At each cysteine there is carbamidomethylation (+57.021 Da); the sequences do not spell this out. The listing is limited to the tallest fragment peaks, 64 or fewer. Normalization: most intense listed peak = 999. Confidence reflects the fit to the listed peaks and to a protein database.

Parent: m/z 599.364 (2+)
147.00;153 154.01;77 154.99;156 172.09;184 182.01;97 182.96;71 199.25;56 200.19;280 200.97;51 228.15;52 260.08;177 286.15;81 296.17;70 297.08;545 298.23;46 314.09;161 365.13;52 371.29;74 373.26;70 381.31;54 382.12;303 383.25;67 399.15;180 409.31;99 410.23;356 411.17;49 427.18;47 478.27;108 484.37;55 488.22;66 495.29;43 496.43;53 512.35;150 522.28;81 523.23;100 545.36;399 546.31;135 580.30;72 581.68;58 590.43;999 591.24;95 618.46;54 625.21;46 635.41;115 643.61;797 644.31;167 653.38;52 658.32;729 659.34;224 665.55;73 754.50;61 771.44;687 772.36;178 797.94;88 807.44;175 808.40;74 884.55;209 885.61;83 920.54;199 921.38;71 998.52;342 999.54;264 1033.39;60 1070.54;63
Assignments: 147.00 -> y1, 172.09 -> a2, 182.01 -> b2-18, 200.19 -> b2, 260.08 -> y2, 286.15 -> a3, 296.17 -> b3-18, 297.08 -> b3-17, 314.09 -> b3, 373.26 -> y3, 399.15 -> a4, 409.31 -> b4-18, 410.23 -> b4-17, 411.17 -> b4-17 M+1, 427.18 -> b4, 488.22 -> y4, 522.28 -> b5-18, 523.23 -> b5-17, 545.36 -> y5, 546.31 -> y5 M+1, 590.43 -> parent-18^2+, 635.41 -> b6-18, 653.38 -> b6, 658.32 -> y6, 659.34 -> y6 M+1, 754.50 -> y7-17, 771.44 -> y7, 772.36 -> y7 M+1, 807.44 -> b8-18, 884.55 -> y8, 885.61 -> y8 M+1, 920.54 -> b9-18, 998.52 -> y9, 999.54 -> y9 M+1
ID: QANLLLGDIIK, 99%
Modifications: none
Calculated monoisotopic mass: 1196.7129 Da
Intensity explained: 71%
Bond coverage: 9 of 10
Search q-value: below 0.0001
Protein: Pyruvate carboxylase (pyc, D6GSB6)
Location: 860-870
Taxon: Filifactor alocis
Order not fixed by the main ion series: Q1-A2

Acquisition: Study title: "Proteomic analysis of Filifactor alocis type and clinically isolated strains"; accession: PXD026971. Sample: Filifactor alocis. The sample: material: cells; medium: fastidious anaerobe agar; time: 3 days; extract: tryptic digest (PreOmics iST). The enzyme used for digestion was trypsin. Measured on Orbitrap Fusion (HCD). Low-resolution MS/MS; allow 0.5 m/z on fragment masses.